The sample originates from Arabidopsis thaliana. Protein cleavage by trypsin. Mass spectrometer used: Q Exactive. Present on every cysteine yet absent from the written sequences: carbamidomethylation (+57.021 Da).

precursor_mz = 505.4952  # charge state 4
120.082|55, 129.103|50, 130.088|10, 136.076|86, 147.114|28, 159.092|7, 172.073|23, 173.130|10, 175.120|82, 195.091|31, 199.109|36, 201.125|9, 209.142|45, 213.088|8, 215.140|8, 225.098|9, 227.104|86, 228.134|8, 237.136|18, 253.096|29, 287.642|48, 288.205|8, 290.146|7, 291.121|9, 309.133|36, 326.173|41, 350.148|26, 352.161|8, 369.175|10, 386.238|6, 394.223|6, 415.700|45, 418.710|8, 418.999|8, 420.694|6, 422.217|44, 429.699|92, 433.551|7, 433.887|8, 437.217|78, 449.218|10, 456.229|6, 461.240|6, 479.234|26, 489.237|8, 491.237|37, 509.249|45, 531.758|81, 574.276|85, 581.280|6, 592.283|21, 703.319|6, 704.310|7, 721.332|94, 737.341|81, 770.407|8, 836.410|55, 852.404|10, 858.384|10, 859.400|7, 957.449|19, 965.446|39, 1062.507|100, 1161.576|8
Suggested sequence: HGNLSPDHVPEVYHFDR
How sure: near certain, 99%
PTMs: none
Molecular formula: C90H127N27O27
Precursor error: +6.0 ppm
Explained intensity: 89%
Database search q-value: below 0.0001
Protein's organism: Arabidopsis thaliana
Measured neutral mass: 2017.952 Da
Peak labels:
ion	m/z
F immonium	120.082
Y immonium	136.076
internal GN	172.073
internal LS-CO	173.130
y(1)	175.120
b(2)	195.091
internal PE-CO	199.109
internal LS	201.125
internal HV-CO	209.142
internal PD	213.088
internal DH-CO	225.098
internal PE	227.104
internal NL	228.134
internal HV	237.136
internal DH	253.096
y(4)^2	287.642
y(2)	290.146
b(3)-H2O	291.121
b(3)	309.133
internal VPE	326.173
internal PDH	350.148
b(7)-H2O^2	352.161
y(5)^2	369.175
a(4)	394.223
y(6)^2	418.710
b(8)-H2O^2	420.694
b(4)	422.217
b(8)^2	429.699
y(10)^3	433.551
y(10)^3 13C	433.887
y(3)	437.217
internal PDHV	449.218
b(9)^2	479.234
internal PEVY	489.237
b(5)-H2O	491.237
b(5)	509.249
y(8)^2	531.758
y(4)	574.276
b(11)^2	592.283
b(7)-H2O	703.319
b(7)-NH3	704.310
b(7)	721.332
y(5)	737.341
y(6)	836.410
b(8)	858.384
b(9)	957.449
y(7)	965.446
y(8)	1062.507
y(9)	1161.576